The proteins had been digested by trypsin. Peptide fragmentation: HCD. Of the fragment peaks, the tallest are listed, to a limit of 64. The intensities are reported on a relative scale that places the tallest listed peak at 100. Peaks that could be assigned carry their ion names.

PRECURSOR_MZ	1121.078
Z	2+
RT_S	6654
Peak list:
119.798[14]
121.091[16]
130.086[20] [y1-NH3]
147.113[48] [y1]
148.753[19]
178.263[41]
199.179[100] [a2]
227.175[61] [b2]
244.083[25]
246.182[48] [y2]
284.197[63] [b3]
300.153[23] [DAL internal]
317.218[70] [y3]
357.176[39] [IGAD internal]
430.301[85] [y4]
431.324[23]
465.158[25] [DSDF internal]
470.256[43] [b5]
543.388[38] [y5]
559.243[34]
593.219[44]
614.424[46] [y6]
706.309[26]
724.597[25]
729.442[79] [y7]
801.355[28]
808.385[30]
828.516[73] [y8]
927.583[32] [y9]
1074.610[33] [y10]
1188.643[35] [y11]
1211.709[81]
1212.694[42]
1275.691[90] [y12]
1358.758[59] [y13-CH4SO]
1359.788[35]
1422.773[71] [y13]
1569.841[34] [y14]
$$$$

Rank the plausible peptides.
IIGADSDFFSNM[Oxidation]VVDALLAVK (confidence 0.99)

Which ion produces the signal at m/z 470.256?
m/z 470.256 is labelled b5, which refers to the first 5 residues (IIGAD), charge 1+.